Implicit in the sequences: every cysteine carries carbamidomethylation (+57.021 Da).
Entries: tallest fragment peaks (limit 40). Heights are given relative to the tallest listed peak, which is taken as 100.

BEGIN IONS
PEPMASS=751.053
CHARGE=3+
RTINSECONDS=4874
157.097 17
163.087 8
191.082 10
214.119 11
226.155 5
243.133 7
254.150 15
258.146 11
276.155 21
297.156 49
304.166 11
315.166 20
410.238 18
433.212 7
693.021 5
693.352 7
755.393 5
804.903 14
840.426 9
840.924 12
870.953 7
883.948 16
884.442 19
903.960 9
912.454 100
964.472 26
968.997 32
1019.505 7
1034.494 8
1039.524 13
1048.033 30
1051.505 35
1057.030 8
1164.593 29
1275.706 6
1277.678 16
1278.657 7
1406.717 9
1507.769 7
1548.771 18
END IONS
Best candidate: [+43.0058]-IGTLGSATTELLSGSTRTADEK
Conf.: firm
Molecular formula: C92H159N27O38 | Backbone bonds with an ion: 14 of 21 | Order not fixed by the main ion series: G14-D20, E21-K22
Marked peaks:
| m/z | ion |
|---|---|
| 157.10 | b1 |
| 214.12 | b2 |
| 243.13 | int(EL) |
| 258.15 | y2-H2O |
| 276.16 | y2 |
| 297.16 | b3-H2O |
| 315.17 | b3 |
| 410.24 | b4-H2O |
| 804.90 | y15++ |
| 840.43 | y16++ |
| 840.92 | y16++ 13C |
| 883.95 | y17++ |
| 884.44 | y17++ 13C |
| 912.45 | y18++ |
| 964.47 | y9 |
| 969.00 | y19++ |
| 1019.51 | y20++ |
| 1039.52 | y21-NH3++ |
| 1048.03 | y21++ |
| 1051.51 | y10 |
| 1164.59 | y11 |
| 1277.68 | y12 |
| 1406.72 | y13 |
| 1507.77 | y14 |

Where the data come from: The sample analysed here came from Homo sapiens. Sample conditions: strain: U2OS; treatment: untreated; time: 0 h; extract: His10-SUMO-2 conjugate purification (denaturing). The sample was digested using trypsin. The method of fragmentation was HCD.